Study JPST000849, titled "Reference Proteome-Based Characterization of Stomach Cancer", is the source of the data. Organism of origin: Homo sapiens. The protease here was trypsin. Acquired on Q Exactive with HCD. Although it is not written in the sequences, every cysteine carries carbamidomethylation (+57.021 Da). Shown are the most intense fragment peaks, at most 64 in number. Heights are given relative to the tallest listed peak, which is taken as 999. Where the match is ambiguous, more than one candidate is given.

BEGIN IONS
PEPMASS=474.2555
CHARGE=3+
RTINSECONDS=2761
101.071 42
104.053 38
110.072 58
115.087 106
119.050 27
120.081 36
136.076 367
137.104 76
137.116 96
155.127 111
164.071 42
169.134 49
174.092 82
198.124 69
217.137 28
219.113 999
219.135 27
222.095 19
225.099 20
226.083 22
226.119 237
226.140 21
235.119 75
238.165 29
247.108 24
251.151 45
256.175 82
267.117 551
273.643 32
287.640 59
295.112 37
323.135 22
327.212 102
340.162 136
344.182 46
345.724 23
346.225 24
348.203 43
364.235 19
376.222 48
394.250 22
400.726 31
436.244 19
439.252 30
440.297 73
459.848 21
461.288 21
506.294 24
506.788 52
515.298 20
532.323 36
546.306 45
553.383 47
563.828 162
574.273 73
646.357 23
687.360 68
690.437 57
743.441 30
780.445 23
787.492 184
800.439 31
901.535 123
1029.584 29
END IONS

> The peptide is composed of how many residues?
Residue count: 12.

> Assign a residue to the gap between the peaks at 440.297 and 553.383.
gap=113.086; residue=leucine or isoleucine (L/I); residue mass=113.084

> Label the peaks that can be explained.
imm. Q at 101.071, imm. M at 104.053, imm. H at 110.072, imm. Y at 136.076, y_1-H2O at 137.116, y_1 at 155.127, PQ-CO internal at 198.124, PQ internal at 226.119, PH internal at 235.119, y_2-H2O at 238.165, HI internal at 251.151, y_2 at 256.175, a_2 at 267.117, b_2 at 295.112, y_3 at 327.212, PQN internal at 340.162, y_6 2+ at 345.724, PHI internal at 348.203, HII internal at 364.235, y_10 3+ at 376.222, y_7 2+ at 394.250, y_4 at 440.297, PHII internal at 461.288, y_9-H2O 2+ at 506.294, y_9-NH3 2+ at 506.788, y_9 2+ at 515.298, PHIIA internal at 532.323, y_5 at 553.383, y_10 2+ at 563.828, PQNPH internal at 574.273, PQNPHI internal at 687.360, y_6 at 690.437, y_7 at 787.492, y_8 at 901.535

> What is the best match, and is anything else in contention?
YMPQNPHIIATK(+8.01)
Reliability: confident, 99%